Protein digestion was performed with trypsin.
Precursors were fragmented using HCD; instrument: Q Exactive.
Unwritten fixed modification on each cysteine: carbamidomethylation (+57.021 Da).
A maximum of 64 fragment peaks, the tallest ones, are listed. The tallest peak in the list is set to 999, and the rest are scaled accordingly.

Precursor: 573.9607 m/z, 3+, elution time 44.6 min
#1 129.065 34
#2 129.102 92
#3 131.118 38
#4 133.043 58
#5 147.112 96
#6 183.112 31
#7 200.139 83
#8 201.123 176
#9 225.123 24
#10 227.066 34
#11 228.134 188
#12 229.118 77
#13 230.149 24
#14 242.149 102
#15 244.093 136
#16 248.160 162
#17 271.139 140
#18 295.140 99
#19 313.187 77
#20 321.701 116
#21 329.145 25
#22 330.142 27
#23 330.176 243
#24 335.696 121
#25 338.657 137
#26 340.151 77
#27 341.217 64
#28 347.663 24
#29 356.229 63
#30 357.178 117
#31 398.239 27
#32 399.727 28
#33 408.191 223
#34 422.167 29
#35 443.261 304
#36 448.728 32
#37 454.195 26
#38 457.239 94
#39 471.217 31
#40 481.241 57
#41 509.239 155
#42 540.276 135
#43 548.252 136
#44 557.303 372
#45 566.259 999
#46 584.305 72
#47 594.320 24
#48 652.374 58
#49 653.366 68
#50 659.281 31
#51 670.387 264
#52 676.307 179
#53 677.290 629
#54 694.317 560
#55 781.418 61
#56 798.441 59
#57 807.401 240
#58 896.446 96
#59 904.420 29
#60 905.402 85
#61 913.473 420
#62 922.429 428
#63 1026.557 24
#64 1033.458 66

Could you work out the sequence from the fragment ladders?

Taking the precursor at m/z 573.9607 with its charge of 3+, we get a neutral mass of 1718.860 Da.

y ions in order from the C-terminus, measured from water plus a proton (19.018):
y1 147.112: +128.094 = K
y2 248.160: +101.048 = T
y3 408.191: +160.031 = C(+57.02)
y4 509.239: +101.048 = T
y5 566.259: +57.020 = G
y6 694.317: +128.058 = Q
y7 807.401: +113.084 = L/I
y8 922.429: +115.028 = D
Between the last y ion and the whole peptide (MH+): 797.44 = a stretch of undetermined residues

From a start of one proton (1.007), the b ions read from the N-terminal end:
b? 330.176: +329.169 = a stretch of undetermined residues
b? 443.261: +113.085 = L/I
b? 557.303: +114.042 = N
b? 670.387: +113.084 = L/I
b? 798.441: +128.054 = Q
b? 913.473: +115.032 = D
b? 1026.557: +113.084 = L/I

The steps fix <gap 329.169>LNLQDLQGTCTK, where a mass stands for residues that they leave open. I and L are not distinguished.

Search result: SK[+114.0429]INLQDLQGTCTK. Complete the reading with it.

The gap of 329.169 is SK[+114.0429], calculated 329.170.
Whole peptide: calculated 1718.862 Da, measured 1718.860.

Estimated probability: 0.99
Ion assignments: 147.11 (y1+), 248.16 (y2+), 408.19 (y3+), 509.24 (y4+), 566.26 (y5+), 694.32 (y6+), 347.66 (y6++), 807.40 (y7+), 922.43 (y8+), 330.18 (b2+), 443.26 (b3+), 557.30 (b4+), 670.39 (b5+), 335.70 (b5++), 798.44 (b6+), 399.73 (b6++), 913.47 (b7+), 457.24 (b7++), 1026.56 (b8+), 129.10 (y1-H2O+), 230.15 (y2-H2O+), 548.25 (y5-H2O+), 676.31 (y6-H2O+), 677.29 (y6-NH3+), 338.66 (y6-H2O++), 904.42 (y8-H2O+), 905.40 (y8-NH3+), 1033.46 (y9-NH3+), 540.28 (b4-NH3+), 652.37 (b5-H2O+), 653.37 (b5-NH3+), 781.42 (b6-NH3+), 896.45 (b7-NH3+), 448.73 (b7-NH3++), 200.14 (int. IN-CO), 201.12 (int. DL-CO), 228.13 (int. IN), 229.12 (int. DL), 242.15 (int. LQ), 244.09 (int. QD), 341.22 (int. INL), 356.23 (int. K[+114.0429]I), 357.18 (int. LQD), 471.22 (int. NLQD), 133.04 (imm(C(cam)))